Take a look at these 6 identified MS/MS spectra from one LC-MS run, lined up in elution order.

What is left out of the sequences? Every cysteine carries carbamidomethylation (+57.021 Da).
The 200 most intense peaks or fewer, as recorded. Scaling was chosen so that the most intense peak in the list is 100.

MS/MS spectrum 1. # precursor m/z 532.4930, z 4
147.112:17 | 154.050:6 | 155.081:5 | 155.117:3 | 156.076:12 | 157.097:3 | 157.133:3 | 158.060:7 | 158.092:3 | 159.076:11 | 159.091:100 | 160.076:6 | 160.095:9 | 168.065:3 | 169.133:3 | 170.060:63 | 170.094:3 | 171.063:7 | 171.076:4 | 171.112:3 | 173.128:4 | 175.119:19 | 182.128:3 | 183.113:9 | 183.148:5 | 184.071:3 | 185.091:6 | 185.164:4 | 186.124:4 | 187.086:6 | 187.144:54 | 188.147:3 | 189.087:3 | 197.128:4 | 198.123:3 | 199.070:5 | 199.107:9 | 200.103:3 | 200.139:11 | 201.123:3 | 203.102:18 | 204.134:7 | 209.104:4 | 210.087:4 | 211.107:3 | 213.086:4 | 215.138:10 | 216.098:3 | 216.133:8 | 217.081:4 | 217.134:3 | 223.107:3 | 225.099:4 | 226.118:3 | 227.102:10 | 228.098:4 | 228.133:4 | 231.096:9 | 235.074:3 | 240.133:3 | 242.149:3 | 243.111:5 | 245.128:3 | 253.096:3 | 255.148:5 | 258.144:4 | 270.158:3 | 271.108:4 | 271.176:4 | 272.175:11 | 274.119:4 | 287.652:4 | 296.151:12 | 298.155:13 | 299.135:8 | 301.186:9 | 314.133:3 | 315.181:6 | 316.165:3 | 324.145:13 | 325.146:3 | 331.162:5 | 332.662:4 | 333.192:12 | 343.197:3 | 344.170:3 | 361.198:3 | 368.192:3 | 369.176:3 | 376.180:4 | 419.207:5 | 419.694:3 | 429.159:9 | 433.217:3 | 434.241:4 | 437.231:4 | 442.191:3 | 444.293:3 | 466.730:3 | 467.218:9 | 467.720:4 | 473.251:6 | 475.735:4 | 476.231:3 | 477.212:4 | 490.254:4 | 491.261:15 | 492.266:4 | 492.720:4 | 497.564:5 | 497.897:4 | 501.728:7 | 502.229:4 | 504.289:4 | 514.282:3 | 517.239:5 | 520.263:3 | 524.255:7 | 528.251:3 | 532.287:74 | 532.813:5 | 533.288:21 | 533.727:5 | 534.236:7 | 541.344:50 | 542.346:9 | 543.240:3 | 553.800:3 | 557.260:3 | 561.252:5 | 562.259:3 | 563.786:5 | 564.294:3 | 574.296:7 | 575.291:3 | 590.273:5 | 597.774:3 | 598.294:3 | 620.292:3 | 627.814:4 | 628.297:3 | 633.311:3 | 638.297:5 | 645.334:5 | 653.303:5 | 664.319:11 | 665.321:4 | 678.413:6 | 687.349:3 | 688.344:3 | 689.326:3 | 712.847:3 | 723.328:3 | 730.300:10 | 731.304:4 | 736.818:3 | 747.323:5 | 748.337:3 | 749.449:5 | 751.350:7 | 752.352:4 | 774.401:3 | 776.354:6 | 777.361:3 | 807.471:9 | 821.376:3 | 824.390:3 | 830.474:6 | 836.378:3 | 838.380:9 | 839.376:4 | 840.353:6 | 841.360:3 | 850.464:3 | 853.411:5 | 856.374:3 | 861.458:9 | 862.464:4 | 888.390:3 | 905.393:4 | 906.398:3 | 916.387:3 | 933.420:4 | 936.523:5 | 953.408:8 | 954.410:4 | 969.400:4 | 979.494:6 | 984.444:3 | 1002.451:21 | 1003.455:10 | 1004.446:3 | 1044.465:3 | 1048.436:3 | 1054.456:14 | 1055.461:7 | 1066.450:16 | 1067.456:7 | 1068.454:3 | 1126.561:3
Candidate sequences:
- WTESKDWKPESDM(+15.99)GTWK, 0.99
Modifications: oxidation on M13
Calculated mass: 2125.9415 Da
Bonds covered: 11 of 16
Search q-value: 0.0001
Order not fixed by the main ion series: W1-K5, S11-D12
Fragment matches: y(1) at 147.112, immonium W at 159.091, immonium W iso1 at 160.095, int. PES at 314.133, y(2)-H2O at 315.181, y(2)-NH3 at 316.165, int. SKD at 331.162, y(2) at 333.192, int. PESD at 429.159, y(3) at 434.241, y(4)-H2O at 473.251, y(4) at 491.261, y(4) iso1 at 492.266, int. SKDW at 517.239, y(5)-CH4SO at 574.296, y(10)^2+ at 597.774, y(5)-H2O at 620.292, y(5) at 638.297, y(6)-CH4SO at 689.326, b(6)-NH3 at 730.300, b(6)-NH3 iso1 at 731.304, b(12)-NH3^2+ at 736.818, b(6) at 747.323, y(12)^2+ at 748.337, y(7)-CH4SO at 776.354, y(7)-CH4SO iso1 at 777.361, y(7) at 840.353, y(7) iso1 at 841.360, y(8)-CH4SO at 905.393, y(8)-CH4SO iso1 at 906.398, b(7)-NH3 at 916.387, b(7) at 933.420, y(8) at 969.400, y(9)-CH4SO at 1002.451, y(9)-CH4SO iso1 at 1003.455, b(8)-NH3 at 1044.465, y(9)-H2O at 1048.436, y(9) at 1066.450, y(9) iso1 at 1067.456, y(9) iso2 at 1068.454

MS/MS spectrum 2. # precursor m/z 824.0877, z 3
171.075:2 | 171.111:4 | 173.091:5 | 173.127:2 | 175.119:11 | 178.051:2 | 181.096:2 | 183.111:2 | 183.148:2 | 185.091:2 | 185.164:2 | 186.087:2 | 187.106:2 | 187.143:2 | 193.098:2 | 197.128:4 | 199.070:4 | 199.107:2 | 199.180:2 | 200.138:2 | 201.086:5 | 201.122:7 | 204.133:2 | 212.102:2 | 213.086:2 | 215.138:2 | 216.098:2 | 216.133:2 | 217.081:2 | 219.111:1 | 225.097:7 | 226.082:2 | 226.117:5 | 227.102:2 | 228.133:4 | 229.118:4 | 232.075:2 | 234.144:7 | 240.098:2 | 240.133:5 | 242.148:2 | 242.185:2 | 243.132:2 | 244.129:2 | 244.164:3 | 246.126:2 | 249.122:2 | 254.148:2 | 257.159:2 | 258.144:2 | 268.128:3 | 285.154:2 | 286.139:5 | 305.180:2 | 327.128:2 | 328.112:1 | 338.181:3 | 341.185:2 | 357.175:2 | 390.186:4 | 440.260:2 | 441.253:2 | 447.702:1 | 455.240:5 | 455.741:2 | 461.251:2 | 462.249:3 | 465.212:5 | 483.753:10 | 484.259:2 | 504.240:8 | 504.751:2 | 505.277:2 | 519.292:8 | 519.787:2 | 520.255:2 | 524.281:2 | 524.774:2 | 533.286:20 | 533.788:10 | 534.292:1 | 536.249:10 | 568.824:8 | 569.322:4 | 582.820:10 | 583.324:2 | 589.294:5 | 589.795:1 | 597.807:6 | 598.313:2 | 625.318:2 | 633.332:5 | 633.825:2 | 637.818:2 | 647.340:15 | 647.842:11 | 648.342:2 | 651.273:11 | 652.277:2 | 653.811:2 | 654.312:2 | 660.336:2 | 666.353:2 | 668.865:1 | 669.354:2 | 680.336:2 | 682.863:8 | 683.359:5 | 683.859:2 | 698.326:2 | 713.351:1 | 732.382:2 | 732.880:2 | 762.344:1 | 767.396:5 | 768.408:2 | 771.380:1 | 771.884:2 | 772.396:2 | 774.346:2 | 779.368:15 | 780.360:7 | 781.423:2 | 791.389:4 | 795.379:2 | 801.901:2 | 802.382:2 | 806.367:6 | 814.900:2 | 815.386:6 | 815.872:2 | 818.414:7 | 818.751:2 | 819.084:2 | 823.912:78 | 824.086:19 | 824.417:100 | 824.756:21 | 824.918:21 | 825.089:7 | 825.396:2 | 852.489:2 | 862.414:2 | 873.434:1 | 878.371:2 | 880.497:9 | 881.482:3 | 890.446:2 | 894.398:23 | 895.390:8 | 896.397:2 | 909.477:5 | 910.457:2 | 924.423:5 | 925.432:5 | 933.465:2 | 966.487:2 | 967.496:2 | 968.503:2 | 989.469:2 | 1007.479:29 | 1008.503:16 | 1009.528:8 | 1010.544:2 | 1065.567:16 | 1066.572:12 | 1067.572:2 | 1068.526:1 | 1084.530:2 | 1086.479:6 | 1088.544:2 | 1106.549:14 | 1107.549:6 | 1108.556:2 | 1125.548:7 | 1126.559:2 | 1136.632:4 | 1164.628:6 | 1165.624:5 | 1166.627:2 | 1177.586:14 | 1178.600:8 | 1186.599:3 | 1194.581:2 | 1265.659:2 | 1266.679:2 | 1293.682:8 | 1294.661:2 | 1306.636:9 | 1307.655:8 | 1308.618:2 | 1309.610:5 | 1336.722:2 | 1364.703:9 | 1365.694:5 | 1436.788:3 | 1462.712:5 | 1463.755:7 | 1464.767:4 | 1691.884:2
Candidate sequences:
- VPSRPETLQGVEAVIDKDACASK, 0.90
Modifications: only the fixed ones
Calculated mass: 2469.2533 Da
Bonds covered: 18 of 22
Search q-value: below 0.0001
Order not fixed by the main ion series: V1-P2, S3-R4, P5-E6, S22-K23
Fragment matches: int. AV at 171.111, int. EA-CO at 173.091, int. PS at 185.091, int. QG at 186.087, int. TL-CO at 187.143, b(2) at 197.128, int. PE-CO at 199.107, int. EA at 201.086, int. VE-CO at 201.122, int. TL at 215.138, y(2)-H2O at 216.133, int. PE at 227.102, int. VE at 229.118, int. AC at 232.075, y(2) at 234.144, int. LQ at 242.148, int. DK at 244.129, int. GVE-H2O at 268.128, int. QGV at 285.154, int. GVE at 286.139, y(3) at 305.180, int. GVEA at 357.175, y(7)^2+ at 390.186, b(4) at 440.260, y(8)^2+ at 447.702, y(4) at 465.212, y(9)^2+ at 504.240, b(5)-H2O at 519.292, b(10)-H2O^2+ at 524.281, b(10)-NH3^2+ at 524.774, b(10)^2+ at 533.286, b(10)^2+ iso1 at 533.788, b(10)^2+ iso2 at 534.292, y(5) at 536.249, b(11)^2+ at 582.820, b(11)^2+ iso1 at 583.324, y(11)^2+ at 589.294, y(11)^2+ iso1 at 589.795, b(12)^2+ at 647.340, b(12)^2+ iso1 at 647.842, b(12)^2+ iso2 at 648.342, y(6) at 651.273, y(6) iso1 at 652.277, y(12)^2+ at 653.811, y(12)^2+ iso1 at 654.312, b(6) at 666.353, b(13)^2+ at 682.863, b(13)^2+ iso1 at 683.359, b(13)^2+ iso2 at 683.859, b(14)^2+ at 732.382, b(14)^2+ iso1 at 732.880, y(7)-NH3 at 762.344, b(7) at 767.396, y(7) at 779.368, prec-NH3^3+ at 818.414, prec-NH3^3+ iso1 at 818.751, prec-NH3^3+ iso2 at 819.084, prec^3+ at 824.086, a(8) at 852.489, b(8) at 880.497, y(8) at 894.398, y(9)-H2O at 989.469, y(9) at 1007.479, b(10) at 1065.567, b(10) iso1 at 1066.572, b(10) iso2 at 1067.572, y(10)-H2O at 1088.544, y(10) at 1106.549, y(10) iso1 at 1107.549, y(10) iso2 at 1108.556, a(11) at 1136.632, b(11) at 1164.628, b(11) iso1 at 1165.624, b(11) iso2 at 1166.627, y(11) at 1177.586, b(12) at 1293.682, y(12) at 1306.636, a(13) at 1336.722, b(13) at 1364.703, y(14) at 1462.712, b(16) at 1691.884

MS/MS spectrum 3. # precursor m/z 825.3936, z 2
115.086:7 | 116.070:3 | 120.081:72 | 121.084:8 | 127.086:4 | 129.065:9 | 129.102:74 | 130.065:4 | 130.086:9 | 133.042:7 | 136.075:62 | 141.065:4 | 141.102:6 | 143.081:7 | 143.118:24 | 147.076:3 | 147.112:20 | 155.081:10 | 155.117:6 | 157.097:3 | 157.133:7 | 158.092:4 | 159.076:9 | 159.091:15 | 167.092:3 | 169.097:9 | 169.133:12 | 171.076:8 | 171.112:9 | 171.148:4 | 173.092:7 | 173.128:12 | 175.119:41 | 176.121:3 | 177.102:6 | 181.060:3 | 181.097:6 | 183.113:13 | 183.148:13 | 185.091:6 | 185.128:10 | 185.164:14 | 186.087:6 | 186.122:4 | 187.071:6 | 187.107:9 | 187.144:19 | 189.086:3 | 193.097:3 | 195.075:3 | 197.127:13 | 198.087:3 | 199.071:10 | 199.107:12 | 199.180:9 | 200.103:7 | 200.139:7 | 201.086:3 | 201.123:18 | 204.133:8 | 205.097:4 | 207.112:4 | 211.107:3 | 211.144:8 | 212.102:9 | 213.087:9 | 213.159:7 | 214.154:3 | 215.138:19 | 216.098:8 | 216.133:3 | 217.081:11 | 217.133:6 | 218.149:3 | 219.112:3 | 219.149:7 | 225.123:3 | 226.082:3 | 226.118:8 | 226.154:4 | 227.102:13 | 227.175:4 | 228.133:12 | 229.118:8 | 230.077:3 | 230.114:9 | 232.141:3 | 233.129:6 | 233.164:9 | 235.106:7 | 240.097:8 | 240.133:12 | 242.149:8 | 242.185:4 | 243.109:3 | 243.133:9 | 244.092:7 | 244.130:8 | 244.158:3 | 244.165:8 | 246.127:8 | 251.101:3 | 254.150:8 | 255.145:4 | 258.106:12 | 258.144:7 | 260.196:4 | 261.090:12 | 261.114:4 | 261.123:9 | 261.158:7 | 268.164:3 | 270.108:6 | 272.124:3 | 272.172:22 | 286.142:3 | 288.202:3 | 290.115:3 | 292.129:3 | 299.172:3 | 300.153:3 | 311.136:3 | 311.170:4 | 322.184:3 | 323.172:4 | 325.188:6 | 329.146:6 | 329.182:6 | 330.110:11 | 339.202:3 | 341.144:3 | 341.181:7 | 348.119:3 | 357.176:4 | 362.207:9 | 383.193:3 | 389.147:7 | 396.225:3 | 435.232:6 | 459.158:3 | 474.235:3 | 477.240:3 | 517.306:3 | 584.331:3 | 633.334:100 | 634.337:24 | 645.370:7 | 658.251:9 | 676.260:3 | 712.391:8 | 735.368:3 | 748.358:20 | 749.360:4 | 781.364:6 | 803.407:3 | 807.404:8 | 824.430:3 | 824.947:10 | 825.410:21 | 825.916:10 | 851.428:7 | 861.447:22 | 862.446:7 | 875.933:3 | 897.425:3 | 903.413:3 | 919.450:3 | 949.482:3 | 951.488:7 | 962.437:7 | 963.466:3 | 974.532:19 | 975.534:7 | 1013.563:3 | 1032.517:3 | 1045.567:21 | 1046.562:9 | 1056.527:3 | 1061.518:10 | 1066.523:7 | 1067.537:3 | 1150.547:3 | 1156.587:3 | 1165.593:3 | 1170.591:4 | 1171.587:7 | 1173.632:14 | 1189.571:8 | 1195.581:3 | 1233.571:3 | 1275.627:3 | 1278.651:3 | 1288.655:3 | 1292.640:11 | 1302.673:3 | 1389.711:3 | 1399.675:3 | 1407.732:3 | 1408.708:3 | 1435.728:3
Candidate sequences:
- ESMEQALLDPTYPR, 0.99
Modifications: none
Calculated mass: 1648.7767 Da
Bonds covered: 11 of 13
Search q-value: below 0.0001
Order not fixed by the main ion series: E1-S2, P10-T11
Fragment matches: immonium Y at 136.075, y(1)-NH3 at 158.092, y(1) at 175.119, y(1) iso1 at 176.121, a(2) at 189.086, b(2)-H2O at 199.071, b(2) at 217.081, y(2)-NH3 at 255.145, y(2) at 272.172, int. EQA-H2O at 311.136, int. EQA at 329.146, b(3)-H2O at 330.110, b(3) at 348.119, int. MEQ at 389.147, y(3) at 435.232, b(4)-H2O at 459.158, y(5) at 633.334, y(5) iso1 at 634.337, b(6)-H2O at 658.251, b(6) at 676.260, y(6) at 748.358, y(6) iso1 at 749.360, y(7) at 861.447, y(7) iso1 at 862.446, y(8) at 974.532, y(8) iso1 at 975.534, y(9) at 1045.567, y(9) iso1 at 1046.562, y(10) at 1173.632, y(11) at 1302.673

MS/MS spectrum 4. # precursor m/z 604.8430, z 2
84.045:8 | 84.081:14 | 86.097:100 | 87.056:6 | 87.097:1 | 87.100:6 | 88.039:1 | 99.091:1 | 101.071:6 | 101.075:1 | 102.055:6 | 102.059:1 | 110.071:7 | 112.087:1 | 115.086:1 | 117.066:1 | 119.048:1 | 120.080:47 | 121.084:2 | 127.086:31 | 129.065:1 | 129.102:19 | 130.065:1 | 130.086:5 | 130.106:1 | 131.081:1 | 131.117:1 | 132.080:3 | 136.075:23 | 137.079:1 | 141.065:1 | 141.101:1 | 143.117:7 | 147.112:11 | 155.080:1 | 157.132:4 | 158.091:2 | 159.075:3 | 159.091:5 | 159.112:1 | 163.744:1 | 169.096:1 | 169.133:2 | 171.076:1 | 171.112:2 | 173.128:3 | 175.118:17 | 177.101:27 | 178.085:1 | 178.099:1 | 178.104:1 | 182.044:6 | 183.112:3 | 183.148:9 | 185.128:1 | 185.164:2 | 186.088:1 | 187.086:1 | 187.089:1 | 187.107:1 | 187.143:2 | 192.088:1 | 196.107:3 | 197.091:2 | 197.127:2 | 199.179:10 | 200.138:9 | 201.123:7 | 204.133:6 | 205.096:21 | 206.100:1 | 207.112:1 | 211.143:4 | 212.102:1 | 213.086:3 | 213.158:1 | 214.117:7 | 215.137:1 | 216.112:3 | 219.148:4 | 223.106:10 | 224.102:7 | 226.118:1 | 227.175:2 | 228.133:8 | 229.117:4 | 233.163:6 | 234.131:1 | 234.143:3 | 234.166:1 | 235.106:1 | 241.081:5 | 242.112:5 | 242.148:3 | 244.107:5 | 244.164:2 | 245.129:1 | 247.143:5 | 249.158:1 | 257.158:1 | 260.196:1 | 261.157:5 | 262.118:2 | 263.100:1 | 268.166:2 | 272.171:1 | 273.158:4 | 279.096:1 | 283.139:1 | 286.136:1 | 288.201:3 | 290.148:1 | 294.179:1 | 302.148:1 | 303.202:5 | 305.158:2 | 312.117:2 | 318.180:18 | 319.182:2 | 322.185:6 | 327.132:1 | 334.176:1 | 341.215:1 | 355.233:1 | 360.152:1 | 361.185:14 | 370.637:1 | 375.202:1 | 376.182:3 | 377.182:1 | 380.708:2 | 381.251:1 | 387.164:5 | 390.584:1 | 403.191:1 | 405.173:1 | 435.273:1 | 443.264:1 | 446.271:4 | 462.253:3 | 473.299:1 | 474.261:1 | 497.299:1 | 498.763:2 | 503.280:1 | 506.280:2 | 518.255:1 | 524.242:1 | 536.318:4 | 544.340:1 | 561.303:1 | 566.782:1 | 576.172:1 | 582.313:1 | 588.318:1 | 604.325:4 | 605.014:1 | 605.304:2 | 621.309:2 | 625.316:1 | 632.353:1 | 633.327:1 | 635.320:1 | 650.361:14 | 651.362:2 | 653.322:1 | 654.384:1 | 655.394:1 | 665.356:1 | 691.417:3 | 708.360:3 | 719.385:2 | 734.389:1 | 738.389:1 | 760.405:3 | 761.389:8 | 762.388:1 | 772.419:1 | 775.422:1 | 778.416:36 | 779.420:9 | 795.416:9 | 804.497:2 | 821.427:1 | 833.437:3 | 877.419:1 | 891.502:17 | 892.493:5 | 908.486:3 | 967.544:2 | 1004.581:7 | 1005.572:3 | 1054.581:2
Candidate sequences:
- GFLIQNTLFR, 0.99
Modifications: none
Calculated mass: 1207.6713 Da
Bonds covered: 8 of 9
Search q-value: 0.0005
Order not fixed by the main ion series: G1-F2
Fragment matches: immonium Q-NH3 at 84.045, immonium L/I at 86.097, immonium N at 87.056, immonium L/I iso1 at 87.100, immonium Q at 101.071, immonium R-NH3 at 112.087, immonium F at 120.080, immonium F iso1 at 121.084, y(1)-NH3 at 158.091, y(1) at 175.118, a(2) at 177.101, a(2) iso1 at 178.104, b(2)-H2O at 187.086, int. TL-CO at 187.143, int. TL-H2O at 197.127, int. LI-CO at 199.179, b(2) at 205.096, b(2) iso1 at 206.100, int. TL at 215.137, int. LI at 227.175, int. FL-CO at 233.163, int. FL-CO iso1 at 234.166, int. IQ at 242.148, int. FL at 261.157, y(2)-NH3 at 305.158, b(3) at 318.180, b(3) iso1 at 319.182, y(2) at 322.185, int. LIQ at 355.233, y(6)-H2O^2+ at 380.708, y(3) at 435.273, y(4) at 536.318, y(5)-H2O at 632.353, y(5)-NH3 at 633.327, y(5) at 650.361, y(5) iso1 at 651.362, y(6)-H2O at 760.405, y(6)-NH3 at 761.389, y(6)-NH3 iso1 at 762.388, y(6) at 778.416, y(6) iso1 at 779.420, y(7) at 891.502, y(8) at 1004.581

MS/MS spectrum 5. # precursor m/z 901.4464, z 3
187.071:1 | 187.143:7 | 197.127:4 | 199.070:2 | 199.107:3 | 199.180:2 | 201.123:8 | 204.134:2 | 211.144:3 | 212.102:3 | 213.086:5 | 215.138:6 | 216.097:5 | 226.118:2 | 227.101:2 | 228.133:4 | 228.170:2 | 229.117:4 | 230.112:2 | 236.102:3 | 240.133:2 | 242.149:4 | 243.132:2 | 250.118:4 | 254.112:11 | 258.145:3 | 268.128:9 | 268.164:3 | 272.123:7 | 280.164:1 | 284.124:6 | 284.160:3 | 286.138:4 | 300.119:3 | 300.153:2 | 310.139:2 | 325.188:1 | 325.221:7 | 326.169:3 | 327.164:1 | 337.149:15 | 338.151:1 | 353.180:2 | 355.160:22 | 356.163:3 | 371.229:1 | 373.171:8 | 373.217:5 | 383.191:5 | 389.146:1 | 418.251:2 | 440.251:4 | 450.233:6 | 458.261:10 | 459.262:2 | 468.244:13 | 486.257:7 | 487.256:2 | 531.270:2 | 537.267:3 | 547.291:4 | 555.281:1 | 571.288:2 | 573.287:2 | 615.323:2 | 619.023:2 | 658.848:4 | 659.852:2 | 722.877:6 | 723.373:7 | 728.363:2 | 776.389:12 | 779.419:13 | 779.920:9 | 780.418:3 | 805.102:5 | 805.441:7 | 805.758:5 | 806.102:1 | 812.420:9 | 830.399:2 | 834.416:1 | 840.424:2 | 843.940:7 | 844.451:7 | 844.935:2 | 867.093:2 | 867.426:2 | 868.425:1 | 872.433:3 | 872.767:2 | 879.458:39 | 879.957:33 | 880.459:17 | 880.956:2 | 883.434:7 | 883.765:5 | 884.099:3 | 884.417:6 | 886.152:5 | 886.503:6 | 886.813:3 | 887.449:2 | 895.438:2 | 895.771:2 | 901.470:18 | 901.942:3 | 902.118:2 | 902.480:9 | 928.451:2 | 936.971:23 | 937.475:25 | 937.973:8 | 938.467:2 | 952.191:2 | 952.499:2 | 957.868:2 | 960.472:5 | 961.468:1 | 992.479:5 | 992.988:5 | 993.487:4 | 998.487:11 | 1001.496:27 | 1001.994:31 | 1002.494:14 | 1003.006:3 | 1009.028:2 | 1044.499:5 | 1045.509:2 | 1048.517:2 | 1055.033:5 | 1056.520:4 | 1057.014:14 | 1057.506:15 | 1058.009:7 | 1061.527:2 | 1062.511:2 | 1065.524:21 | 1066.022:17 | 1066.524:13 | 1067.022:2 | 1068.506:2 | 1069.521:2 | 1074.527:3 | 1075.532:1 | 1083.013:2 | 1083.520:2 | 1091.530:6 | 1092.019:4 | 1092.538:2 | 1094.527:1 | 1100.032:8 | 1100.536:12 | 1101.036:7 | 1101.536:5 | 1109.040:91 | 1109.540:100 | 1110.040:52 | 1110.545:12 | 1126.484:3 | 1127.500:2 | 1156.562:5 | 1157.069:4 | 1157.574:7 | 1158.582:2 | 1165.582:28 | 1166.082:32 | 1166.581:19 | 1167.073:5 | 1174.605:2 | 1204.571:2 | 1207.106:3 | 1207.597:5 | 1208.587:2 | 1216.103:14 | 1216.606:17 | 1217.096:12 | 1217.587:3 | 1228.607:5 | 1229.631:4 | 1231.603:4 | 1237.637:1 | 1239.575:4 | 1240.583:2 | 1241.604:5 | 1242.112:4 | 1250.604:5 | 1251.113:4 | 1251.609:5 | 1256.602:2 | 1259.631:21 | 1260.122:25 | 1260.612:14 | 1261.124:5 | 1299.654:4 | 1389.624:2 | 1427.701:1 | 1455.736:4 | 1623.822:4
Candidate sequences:
- SPSTLSQEDAELQAAINASLEESRR, 0.99
Modifications: none
Calculated mass: 2701.3155 Da
Bonds covered: 17 of 24
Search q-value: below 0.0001
Order not fixed by the main ion series: N17-E21, S23-R25
Fragment matches: int. DA at 187.071, int. TL-CO at 187.143, int. TL-H2O at 197.127, int. LS at 201.123, int. TL at 215.138, int. SQ at 216.097, int. IN at 228.133, int. LQ at 242.149, int. EL at 243.132, b(3)-H2O at 254.112, int. PST-H2O at 268.128, b(3) at 272.123, int. PST at 286.138, b(4)-H2O at 355.160, b(4)-H2O iso1 at 356.163, b(4) at 373.171, y(3) at 418.251, a(5) at 458.261, a(5) iso1 at 459.262, b(5)-H2O at 468.244, b(5) at 486.257, b(5) iso1 at 487.256, y(9)^2+ at 531.270, y(4) at 547.291, b(6)-H2O at 555.281, b(6) at 573.287, y(12)^2+ at 658.848, y(13)^2+ at 722.877, y(13)^2+ iso1 at 723.373, y(14)^2+ at 779.419, y(14)^2+ iso1 at 779.920, y(14)^2+ iso2 at 780.418, y(15)^2+ at 843.940, y(24)^3+ at 872.433, y(24)^3+ iso1 at 872.767, y(16)^2+ at 879.458, y(16)^2+ iso1 at 879.957, y(16)^2+ iso2 at 880.459, y(16)^2+ iso3 at 880.956, prec-H2O^3+ at 895.438, prec-H2O^3+ iso1 at 895.771, y(17)-NH3^2+ at 928.451, y(17)^2+ at 936.971, y(17)^2+ iso1 at 937.475, y(17)^2+ iso2 at 937.973, y(17)^2+ iso3 at 938.467, y(18)-H2O^2+ at 992.479, y(18)-H2O^2+ iso1 at 992.988, y(18)-H2O^2+ iso2 at 993.487, y(18)^2+ at 1001.496, y(18)^2+ iso1 at 1001.994, y(18)^2+ iso2 at 1002.494, y(9)-NH3 at 1044.499, y(9)-NH3 iso1 at 1045.509, y(19)-H2O^2+ at 1056.520, y(19)-NH3^2+ at 1057.014, y(9) at 1061.527, y(19)^2+ at 1065.524, y(19)^2+ iso1 at 1066.022, y(19)^2+ iso2 at 1066.524, y(19)^2+ iso3 at 1067.022, y(20)-H2O^2+ at 1100.032, y(20)-NH3^2+ at 1100.536, y(20)-NH3^2+ iso1 at 1101.036, y(20)-NH3^2+ iso2 at 1101.536, y(20)^2+ at 1109.040, y(20)^2+ iso1 at 1109.540, y(20)^2+ iso2 at 1110.040, y(20)^2+ iso3 at 1110.545, y(21)^2+ at 1165.582, y(21)^2+ iso1 at 1166.082, y(21)^2+ iso2 at 1166.581, y(21)^2+ iso3 at 1167.073, y(10) at 1174.605, y(22)-H2O^2+ at 1207.106, y(22)-NH3^2+ at 1207.597, y(22)^2+ at 1216.103, y(22)^2+ iso1 at 1216.606, y(23)-H2O^2+ at 1250.604, y(23)-H2O^2+ iso1 at 1251.113, y(23)-H2O^2+ iso2 at 1251.609, y(23)^2+ at 1259.631, y(23)^2+ iso1 at 1260.122, y(12)-NH3 at 1299.654

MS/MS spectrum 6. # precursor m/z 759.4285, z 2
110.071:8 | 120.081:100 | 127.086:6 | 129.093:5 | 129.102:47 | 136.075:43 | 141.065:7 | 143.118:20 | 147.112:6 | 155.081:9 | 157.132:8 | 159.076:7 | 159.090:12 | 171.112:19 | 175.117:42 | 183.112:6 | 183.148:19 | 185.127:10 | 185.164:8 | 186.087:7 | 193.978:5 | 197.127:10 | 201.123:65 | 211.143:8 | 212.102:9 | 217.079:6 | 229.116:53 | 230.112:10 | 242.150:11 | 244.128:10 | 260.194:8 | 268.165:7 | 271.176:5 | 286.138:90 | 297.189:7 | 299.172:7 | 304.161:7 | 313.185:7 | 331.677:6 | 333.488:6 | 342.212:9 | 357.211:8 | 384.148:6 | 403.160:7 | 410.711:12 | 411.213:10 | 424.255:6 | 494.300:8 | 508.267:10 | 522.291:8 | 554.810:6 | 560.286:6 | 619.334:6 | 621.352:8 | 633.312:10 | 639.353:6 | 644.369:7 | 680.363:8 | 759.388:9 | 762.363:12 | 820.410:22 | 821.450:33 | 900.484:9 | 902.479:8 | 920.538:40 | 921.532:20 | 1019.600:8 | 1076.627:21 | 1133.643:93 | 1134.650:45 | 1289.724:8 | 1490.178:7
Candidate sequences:
- DLGVGGVVSLLWFR, 0.99
Modifications: none
Calculated mass: 1516.8402 Da
Bonds covered: 10 of 13
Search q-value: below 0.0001
Order not fixed by the main ion series: D1-L2, S9-L10, W12-F13
Fragment matches: immonium F at 120.081, int. LG-CO at 143.118, immonium W at 159.090, int. LG at 171.112, y(1) at 175.117, a(2) at 201.123, b(2) at 229.116, b(3) at 286.138, int. VGGV at 313.185, y(3) at 508.267, y(4) at 621.352, y(6) at 821.450, y(7) at 920.538, y(8) at 1019.600, y(9) at 1076.627, y(10) at 1133.643, y(10) iso1 at 1134.650, y(12) at 1289.724

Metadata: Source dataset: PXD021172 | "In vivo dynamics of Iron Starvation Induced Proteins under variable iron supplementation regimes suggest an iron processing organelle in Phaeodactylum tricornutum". This one is from Phaeodactylum tricornutum. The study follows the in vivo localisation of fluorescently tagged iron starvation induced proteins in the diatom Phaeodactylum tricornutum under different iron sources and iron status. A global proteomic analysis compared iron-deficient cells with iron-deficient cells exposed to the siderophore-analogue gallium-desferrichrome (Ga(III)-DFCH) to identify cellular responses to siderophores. The sample: material: cells. The digest was prepared with trypsin. MS instrument: Q Exactive Plus.